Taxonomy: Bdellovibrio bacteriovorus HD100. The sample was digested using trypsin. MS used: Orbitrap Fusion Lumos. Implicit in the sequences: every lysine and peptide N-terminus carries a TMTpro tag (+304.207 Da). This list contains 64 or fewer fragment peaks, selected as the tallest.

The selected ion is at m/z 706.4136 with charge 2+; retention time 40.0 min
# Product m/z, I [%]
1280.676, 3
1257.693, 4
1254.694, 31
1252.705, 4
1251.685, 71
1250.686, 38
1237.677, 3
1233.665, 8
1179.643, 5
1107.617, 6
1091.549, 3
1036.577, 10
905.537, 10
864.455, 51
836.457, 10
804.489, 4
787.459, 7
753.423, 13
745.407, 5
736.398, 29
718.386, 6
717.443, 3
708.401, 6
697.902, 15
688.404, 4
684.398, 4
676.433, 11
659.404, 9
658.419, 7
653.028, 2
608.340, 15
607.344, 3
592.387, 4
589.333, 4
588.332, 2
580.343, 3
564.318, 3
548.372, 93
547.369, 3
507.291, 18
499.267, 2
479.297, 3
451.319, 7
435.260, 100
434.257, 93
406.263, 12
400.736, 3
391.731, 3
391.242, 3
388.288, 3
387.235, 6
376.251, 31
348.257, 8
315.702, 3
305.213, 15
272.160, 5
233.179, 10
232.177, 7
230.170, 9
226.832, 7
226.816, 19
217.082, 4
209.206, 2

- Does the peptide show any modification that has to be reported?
  None to report.

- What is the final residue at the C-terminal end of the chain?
  Lysine (K)

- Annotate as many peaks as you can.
  451.319 [y1], 548.372 [y2], 676.433 [y3], 804.489 [y4], 905.537 [y5], 1036.577 [y6], 376.251 [b1], 507.291 [b2], 608.340 [b3], 736.398 [b4], 864.455 [b5], 658.419 [y3-H2O], 659.404 [y3-NH3], 787.459 [y4-NH3], 718.386 [b4-H2O], 348.257 [a1], 479.297 [a2], 580.343 [a3], 708.401 [a4], 836.457 [a5], 697.902 [prec-NH3^2+], 305.213 [intact tag]

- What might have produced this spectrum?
  AMTQQPK (99%)